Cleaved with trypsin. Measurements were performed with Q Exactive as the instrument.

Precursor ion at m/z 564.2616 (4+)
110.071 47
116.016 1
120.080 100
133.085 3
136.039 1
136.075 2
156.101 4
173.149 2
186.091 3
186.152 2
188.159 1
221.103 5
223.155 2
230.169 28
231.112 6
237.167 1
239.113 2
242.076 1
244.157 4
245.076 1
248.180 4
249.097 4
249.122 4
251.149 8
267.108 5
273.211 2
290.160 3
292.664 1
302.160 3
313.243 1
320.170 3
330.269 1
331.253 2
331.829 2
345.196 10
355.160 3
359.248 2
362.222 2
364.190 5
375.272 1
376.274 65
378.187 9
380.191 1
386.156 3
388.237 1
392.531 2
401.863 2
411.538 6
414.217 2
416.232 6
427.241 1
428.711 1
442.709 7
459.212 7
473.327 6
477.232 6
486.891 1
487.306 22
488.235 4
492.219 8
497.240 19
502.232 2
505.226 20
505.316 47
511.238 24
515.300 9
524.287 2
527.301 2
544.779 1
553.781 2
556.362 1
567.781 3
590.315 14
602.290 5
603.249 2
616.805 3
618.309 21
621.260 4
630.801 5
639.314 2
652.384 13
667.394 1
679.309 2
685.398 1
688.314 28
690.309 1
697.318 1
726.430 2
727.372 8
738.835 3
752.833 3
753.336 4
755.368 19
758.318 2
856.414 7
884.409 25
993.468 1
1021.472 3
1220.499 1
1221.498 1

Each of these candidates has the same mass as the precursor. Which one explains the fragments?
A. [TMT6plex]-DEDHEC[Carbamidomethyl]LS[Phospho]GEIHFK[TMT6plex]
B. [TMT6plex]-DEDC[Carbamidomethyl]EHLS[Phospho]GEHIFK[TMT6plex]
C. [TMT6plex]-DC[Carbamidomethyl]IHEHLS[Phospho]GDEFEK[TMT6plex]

Option C: [TMT6plex]-DC[Carbamidomethyl]IHEHLS[Phospho]GDEFEK[TMT6plex]. b and y ions with a match: 2 for A, 2 for B and 13 for C.

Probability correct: 99%
Annotated peaks: [(110.071, "immonium H"), (120.080, "immonium F"), (223.155, "internal IH-CO"), (230.169, "intact tag"), (239.113, "internal HE-CO"), (244.157, "y2-H2O^2"), (245.076, "internal DE"), (249.097, "internal HE-H2O"), (251.149, "internal IH"), (267.108, "internal HE"), (345.196, "b1"), (359.248, "y1-NH3"), (376.274, "y1"), (378.187, "b4^2"), (380.191, "internal IHE"), (442.709, "b5^2"), (477.232, "a2"), (487.306, "y2-H2O"), (502.232, "b6-H2O^2"), (505.226, "b2"), (505.316, "y2"), (511.238, "b6^2"), (567.781, "b7^2"), (590.315, "a3"), (602.290, "b8-H3PO4^2"), (618.309, "b3"), (630.801, "b9-H3PO4^2"), (652.384, "y3"), (688.314, "b10-H3PO4^2"), (727.372, "a4"), (752.833, "b11-H3PO4^2"), (753.336, "b11-H3PO4^2 13C"), (755.368, "b4"), (856.414, "a5"), (884.409, "b5"), (993.468, "a6"), (1021.472, "b6")]